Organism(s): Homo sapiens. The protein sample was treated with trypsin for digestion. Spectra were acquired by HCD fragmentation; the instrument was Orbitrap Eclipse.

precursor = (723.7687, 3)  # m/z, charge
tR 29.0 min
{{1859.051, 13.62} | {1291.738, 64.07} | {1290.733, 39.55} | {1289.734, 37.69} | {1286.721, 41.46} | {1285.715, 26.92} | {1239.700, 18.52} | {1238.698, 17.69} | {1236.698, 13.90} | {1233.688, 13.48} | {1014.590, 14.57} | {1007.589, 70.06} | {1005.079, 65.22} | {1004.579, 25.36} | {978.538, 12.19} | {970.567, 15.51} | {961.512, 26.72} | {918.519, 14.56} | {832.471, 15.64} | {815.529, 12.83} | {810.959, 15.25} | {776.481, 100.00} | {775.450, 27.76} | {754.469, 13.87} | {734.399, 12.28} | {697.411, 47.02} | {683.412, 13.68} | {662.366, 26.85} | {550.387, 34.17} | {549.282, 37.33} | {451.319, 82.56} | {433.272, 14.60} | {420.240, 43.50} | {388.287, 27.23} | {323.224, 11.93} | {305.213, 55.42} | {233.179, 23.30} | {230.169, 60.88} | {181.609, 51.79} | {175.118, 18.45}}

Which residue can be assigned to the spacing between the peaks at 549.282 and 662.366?
That is a gap of 113.084, so it matches leucine or isoleucine (L/I) (residue mass 113.084).

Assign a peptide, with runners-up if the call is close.
* [TMTpro]-DELLGEK[TMTpro]PEVK[TMTpro] [confident]

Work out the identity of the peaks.
cleaved tag (305.213), b1 (420.240), y1 (451.319), b2 (549.282), y2 (550.387), b3 (662.366), b7^2 (697.411), y8^2 (754.469), b4 (775.450), y4 (776.481), b5 (832.471), b6 (961.512)

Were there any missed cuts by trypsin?
No missed cleavages.

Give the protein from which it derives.
Nuclear factor 1 C-type (NFIC, P08651), residues 59 to 69.

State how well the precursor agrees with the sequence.
Calculated m/z 723.7697 implies an error of -1.5 ppm.